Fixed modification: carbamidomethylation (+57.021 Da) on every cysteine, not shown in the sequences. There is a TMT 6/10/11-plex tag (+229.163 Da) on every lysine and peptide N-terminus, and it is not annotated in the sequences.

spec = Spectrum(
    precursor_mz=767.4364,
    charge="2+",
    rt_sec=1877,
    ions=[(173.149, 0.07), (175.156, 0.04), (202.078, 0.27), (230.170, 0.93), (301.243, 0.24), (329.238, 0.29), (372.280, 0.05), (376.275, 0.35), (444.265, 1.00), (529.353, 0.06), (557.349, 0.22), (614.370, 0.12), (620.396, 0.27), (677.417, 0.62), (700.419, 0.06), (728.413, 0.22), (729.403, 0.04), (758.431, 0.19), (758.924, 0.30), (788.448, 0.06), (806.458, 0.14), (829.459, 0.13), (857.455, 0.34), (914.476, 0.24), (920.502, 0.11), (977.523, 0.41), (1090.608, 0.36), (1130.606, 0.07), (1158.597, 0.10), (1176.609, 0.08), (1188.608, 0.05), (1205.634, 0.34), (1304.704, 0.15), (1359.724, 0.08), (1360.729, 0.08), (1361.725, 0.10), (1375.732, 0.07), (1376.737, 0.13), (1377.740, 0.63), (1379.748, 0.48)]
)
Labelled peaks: y1 = 376.275, y3 = 620.396, y4 = 677.417, y5 = 806.458, y6 = 920.502, y7 = 977.523, y8 = 1090.608, y9 = 1205.634, b1 = 329.238, b2 = 444.265, b3 = 557.349, b4 = 614.370, b5 = 728.413, b6 = 857.455, b7 = 914.476, b9 = 1158.597, y5-H2O = 788.448, y9-NH3 = 1188.608, a1 = 301.243, a3 = 529.353, a5 = 700.419, a6 = 829.459, a9 = 1130.606, p-H2O 2+ = 758.431, p-NH3 2+ = 758.924, tag ion = 230.170
Sequence: VDIGNEGPFK (confidence 99%)
Modifications: only the fixed ones
Error: -1.4 ppm
Share of listed intensity explained: 76%
Cleavages seen: 8 of 9
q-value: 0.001
From protein: T9SS type A sorting domain-containing protein (EU348_15750, A0A411DQD8)
Protein positions: 557-566
Observed mass: 1532.858 Da
Residues whose order the peaks leave open: P8-F9

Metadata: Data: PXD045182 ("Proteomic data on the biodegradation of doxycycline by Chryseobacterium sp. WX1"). Sample organism: Chryseobacterium sp. P567. Conditions of this sample: strain: WX1; material: cells; time: 24 h; medium: doxycycline degradation medium. For digestion, trypsin was used. Data were collected with HCD fragmentation on Orbitrap Exploris 480.